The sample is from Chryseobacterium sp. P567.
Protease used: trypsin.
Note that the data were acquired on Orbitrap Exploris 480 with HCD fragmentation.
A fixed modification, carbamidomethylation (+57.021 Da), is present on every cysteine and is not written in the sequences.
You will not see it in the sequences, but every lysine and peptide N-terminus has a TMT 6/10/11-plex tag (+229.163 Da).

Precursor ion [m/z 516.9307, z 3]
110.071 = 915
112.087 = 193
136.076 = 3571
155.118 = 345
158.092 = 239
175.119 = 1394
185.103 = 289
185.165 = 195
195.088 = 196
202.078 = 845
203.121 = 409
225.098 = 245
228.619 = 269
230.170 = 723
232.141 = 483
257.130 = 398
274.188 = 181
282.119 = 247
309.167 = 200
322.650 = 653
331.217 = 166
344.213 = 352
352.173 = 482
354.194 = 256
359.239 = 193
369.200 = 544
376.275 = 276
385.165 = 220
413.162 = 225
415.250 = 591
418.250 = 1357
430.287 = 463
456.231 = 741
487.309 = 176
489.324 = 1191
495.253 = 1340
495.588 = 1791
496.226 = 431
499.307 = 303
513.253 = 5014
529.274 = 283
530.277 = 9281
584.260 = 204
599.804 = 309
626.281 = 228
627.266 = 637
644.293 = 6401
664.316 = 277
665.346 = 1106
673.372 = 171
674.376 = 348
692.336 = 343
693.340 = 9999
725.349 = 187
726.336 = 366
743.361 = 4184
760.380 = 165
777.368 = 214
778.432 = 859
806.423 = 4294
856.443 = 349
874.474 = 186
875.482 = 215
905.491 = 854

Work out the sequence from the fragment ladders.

Precursor: m/z 516.9307; charge: 3+; neutral mass: 1547.770 Da.

In the y series, reading runs from the C-terminus and begins at water plus a proton (19.018):
y1 175.119: +156.101 = R
y2 232.141: +57.022 = G
y3 369.200: +137.059 = H
y4 456.231: +87.031 = S
y5 513.253: +57.022 = G
y6 644.293: +131.040 = M
y7 743.361: +99.068 = V
y8 856.443: +113.082 = L/I
Last y ion to MH+: 692.33 = residues not identified by this step

b ions read from the N-terminal end; the starting point is a proton (1.007):
b1 344.213: +343.206 = N with the terminal +229.16
b2 415.250: +71.037 = A
b3 530.277: +115.027 = D
b4 693.340: +163.063 = Y
b5 806.423: +113.083 = L/I
b6 905.491: +99.068 = V

The match is NADYIVMGSHGR (calculated mass 1547.772 Da). These steps cannot tell L from I.

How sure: confident, 99%
Labelled peaks:
110.071	immonium H
112.087	immonium R-NH3
136.076	immonium Y
158.092	y1-NH3
175.119	y1
185.103	y3²⁺
195.088	internal HG
225.098	internal SH
228.619	y4²⁺
230.170	whole tag
232.141	y2
257.130	y5²⁺
282.119	internal GSH
322.650	y6²⁺
344.213	b1
352.173	y3-NH3
369.200	y3
413.162	internal MGSH
415.250	b2
456.231	y4
496.226	y5-NH3
513.253	y5
530.277	b3
626.281	y6-H2O
627.266	y6-NH3
644.293	y6
665.346	a4
693.340	b4
725.349	y7-H2O
726.336	y7-NH3
743.361	y7
778.432	a5
806.423	b5
856.443	y8
905.491	b6